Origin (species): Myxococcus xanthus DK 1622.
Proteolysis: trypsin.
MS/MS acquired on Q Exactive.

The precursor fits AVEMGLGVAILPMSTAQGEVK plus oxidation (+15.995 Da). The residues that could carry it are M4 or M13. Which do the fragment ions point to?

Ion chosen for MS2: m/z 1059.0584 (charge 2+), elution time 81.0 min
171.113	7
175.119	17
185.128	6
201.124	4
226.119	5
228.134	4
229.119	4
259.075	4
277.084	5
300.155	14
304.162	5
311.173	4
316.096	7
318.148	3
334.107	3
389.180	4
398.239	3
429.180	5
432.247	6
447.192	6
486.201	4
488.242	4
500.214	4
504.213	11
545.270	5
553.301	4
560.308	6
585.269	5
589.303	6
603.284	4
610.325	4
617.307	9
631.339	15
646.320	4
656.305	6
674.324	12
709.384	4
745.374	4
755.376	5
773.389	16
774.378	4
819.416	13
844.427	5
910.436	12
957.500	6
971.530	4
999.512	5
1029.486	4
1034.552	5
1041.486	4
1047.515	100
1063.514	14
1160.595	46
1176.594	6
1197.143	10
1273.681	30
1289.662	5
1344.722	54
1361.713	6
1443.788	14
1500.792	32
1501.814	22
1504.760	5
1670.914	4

The site is M4, that is, AVEM(+15.99)GLGVAILPMSTAQGEVK. Ion evidence (y_10+ at 1047.515, y_11+ at 1160.595 and y_13+ at 1344.722) fits M4, not M13.

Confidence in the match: 90%
Fragment annotation:
b_2+: 171.113
internal-AI: 185.128
internal-VE-CO: 201.124
internal-GLG: 228.134
internal-VE: 229.119
internal-EM(+15.99)-H2O: 259.075
internal-EM(+15.99): 277.084
b_3+: 300.155
internal-EM(+15.99)G-H2O: 316.096
internal-M(+15.99)GL: 318.148
internal-EM(+15.99)G: 334.107
b_4-H2O+: 429.180
y_4+: 432.247
b_4+: 447.192
b_5-H2O+: 486.201
b_5+: 504.213
b_6-CH4SO+: 553.301
y_5+: 560.308
a_6+: 589.303
b_6+: 617.307
y_6+: 631.339
a_7+: 646.320
b_7-H2O+: 656.305
b_7+: 674.324
b_8-CH4SO+: 709.384
b_8-H2O+: 755.376
b_8+: 773.389
y_8+: 819.416
b_9+: 844.427
b_10+: 957.500
y_10-H2O+: 1029.486
y_10+: 1047.515
y_11+: 1160.595
y_12+: 1273.681
y_13+: 1344.722
y_14+: 1443.788
y_15+: 1500.792
y_17+: 1670.914